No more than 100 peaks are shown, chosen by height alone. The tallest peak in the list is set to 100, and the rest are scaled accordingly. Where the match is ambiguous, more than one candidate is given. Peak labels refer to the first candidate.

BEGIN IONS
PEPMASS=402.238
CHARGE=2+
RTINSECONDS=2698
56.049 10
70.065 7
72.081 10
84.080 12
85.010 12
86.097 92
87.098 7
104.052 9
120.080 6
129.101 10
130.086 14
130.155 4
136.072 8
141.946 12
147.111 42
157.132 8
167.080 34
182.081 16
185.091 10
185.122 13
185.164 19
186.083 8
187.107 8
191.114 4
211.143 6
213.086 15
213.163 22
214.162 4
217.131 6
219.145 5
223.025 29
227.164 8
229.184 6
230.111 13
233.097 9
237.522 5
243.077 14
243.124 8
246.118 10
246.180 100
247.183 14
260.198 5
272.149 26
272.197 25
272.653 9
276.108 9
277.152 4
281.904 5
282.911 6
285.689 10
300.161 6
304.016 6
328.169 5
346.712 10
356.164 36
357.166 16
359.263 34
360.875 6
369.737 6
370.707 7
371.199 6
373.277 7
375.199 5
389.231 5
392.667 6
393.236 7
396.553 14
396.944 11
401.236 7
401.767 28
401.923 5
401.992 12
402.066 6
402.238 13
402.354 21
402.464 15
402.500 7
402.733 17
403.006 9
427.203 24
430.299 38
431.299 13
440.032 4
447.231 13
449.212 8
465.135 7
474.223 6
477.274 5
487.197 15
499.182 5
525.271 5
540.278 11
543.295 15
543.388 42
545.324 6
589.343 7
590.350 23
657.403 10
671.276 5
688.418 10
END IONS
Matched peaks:
147.111 → y1
246.180 → y2
359.263 → y3
430.299 → y4
543.388 → y5
272.197 → y5^2
129.101 → y1-18
130.086 → y1-17
657.403 → y6-17
243.077 → b2-18
356.164 → b3-18
427.203 → b4-18
540.278 → b5-18
233.097 → a2
393.236 → precursor-18^2
402.238 → precursor^2
72.081 → V immonium
84.080 → K-17 immonium
86.097 → L/I immonium
104.052 → M immonium
247.183 → y2 iso1
357.166 → b3-18 iso1
431.299 → y4 iso1
Ranking: {"EMLAIVK": "high, 98%"}
Formula: C36H66N8O10S
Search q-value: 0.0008
Order taken from the database: E1-M2

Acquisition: The origin of the sample is Morus alba. Conditions of this sample: material: suspension culture cells; extract: total protein, phenol extraction, tryptic digest; treatment: control (unelicited); time: 24 h. Enzymatic digestion was performed using trypsin. Spectra were acquired by CID fragmentation; the instrument was 6550 iFunnel Q-TOF LC/MS.